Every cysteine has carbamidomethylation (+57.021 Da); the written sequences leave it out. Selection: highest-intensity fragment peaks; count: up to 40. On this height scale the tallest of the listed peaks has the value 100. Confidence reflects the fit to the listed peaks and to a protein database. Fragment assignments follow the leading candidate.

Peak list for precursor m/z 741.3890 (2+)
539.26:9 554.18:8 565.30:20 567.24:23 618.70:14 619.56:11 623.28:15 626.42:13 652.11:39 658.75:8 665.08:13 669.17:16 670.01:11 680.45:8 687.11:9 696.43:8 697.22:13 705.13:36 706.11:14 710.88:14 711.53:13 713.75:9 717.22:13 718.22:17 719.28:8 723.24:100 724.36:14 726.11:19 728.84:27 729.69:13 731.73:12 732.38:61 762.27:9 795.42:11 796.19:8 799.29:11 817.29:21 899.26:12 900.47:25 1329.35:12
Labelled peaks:
565.30	y5
652.11	y6 +S
799.29	y7 +F
900.47	y8 +T
1329.35	b12
658.75	y12-H2O++
665.08	b6-H2O
899.26	b8-H2O
554.18	a5
732.38	prec-H2O++
Candidate: FASYLTFSPSEVK[+6.0201] (55%); else something else (45%)
Measured neutral mass: 1480.763 Da

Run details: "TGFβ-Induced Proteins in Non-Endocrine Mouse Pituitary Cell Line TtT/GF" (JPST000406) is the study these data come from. Source organism: Mus musculus. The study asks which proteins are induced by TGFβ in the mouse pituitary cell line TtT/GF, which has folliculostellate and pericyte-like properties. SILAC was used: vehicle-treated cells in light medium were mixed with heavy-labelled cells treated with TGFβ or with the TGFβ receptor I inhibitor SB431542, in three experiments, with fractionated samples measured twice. Experimental condition: strain: TtT/GF; material: cultured cells; silac mix: vehicle (light) and SB431542 TGFβ receptor I inhibitor (heavy); fraction: fraction 11. The protease here was trypsin. The instrument was LTQ Orbitrap. The fragment scans are low resolution (about ±0.5 m/z).